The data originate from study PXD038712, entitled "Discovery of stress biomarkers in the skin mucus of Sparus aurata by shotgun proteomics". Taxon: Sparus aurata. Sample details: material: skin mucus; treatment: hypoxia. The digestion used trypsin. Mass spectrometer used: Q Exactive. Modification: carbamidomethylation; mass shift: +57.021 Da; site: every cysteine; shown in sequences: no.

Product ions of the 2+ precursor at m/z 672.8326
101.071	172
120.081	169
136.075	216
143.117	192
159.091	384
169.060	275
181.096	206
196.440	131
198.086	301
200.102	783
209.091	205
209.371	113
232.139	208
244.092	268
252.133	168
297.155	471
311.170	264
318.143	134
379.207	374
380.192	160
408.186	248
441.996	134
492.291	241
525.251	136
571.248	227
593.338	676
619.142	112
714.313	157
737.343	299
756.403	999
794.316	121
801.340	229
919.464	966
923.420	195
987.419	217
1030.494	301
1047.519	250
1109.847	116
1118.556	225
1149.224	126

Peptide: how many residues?
Peptide length = 11 residues.

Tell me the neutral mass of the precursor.
1343.651 Da, found by subtracting 1.00728 from the m/z and multiplying the difference by 2.

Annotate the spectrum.
y2+ +GR 232.14, y3+ +F 379.21, y4+ +L 492.29, y5+ +T 593.34, y6+ +Y 756.40, y7+ +Y 919.46, y8+ +Q 1047.52, y9+ +A 1118.56, y8-NH3+ 1030.49, b2-H2O+ 209.09, b4-H2O+ 408.19, b5-H2O+ 571.25, internal AQ 200.10, internal PAQ 297.16, imm(Q) 101.07, imm(F) 120.08, imm(Y) 136.08

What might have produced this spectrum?
EPAQYYTLFGR 99%